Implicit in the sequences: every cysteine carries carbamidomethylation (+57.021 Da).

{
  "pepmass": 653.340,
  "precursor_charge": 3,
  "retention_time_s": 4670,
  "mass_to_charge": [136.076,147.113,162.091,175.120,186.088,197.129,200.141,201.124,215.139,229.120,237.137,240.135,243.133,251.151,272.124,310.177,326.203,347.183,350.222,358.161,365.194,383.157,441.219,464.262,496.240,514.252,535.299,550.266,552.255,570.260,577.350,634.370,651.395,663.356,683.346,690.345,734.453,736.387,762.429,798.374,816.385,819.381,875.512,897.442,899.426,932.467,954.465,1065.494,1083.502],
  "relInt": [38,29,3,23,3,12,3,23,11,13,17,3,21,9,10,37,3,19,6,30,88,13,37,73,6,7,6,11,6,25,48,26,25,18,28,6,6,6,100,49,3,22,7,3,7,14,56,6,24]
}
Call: NLHVLGQIEGVDLEMYK (very strong, 99%)
Chemical formula: C87H140N22O27S; Calculated monoisotopic mass: 1956.9979 Da; Bonds covered: 14 of 16; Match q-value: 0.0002; Residues whose order the peaks leave open: N1-H3
Annotated peaks: y1 +K 147.113, y2 +Y 310.177, y3 +M 441.219, y4 +E 570.260, y5 +L 683.346, y6 +D 798.374, y7 +V 897.442, y8 +G 954.465, y9 +E 1083.502, b3 +NLH 365.194, b4 +V 464.262, b5 +L 577.350, b6 +G 634.370, b7 +Q 762.429, b8 +I 875.512, y4-H2O 552.255, y9-H2O 1065.494, b3-H2O 347.183, a2 200.141, internal GQ 186.088, internal DL-CO 201.124, internal IE-CO 215.139, internal DL 229.120, internal HV 237.137, internal IE 243.133, internal LH 251.151, internal GVD 272.124, internal LHV 350.222, internal DLE 358.161, imm. Y 136.076

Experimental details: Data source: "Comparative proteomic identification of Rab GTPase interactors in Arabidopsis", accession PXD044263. The origin of the sample is Arabidopsis thaliana. The sample: strain: Col-0; material: roots; treatment: naphthyl acetic acid; dose: 5 µM; time: 3 days after treatment (17 days growth); medium: 0.3x Murashige and Skoog, 1% sucrose, liquid; extract: anti-GFP co-immunoprecipitation of crosslinked microsomes. Enzyme used for proteolysis: trypsin. Instrument for these spectra: Q Exactive.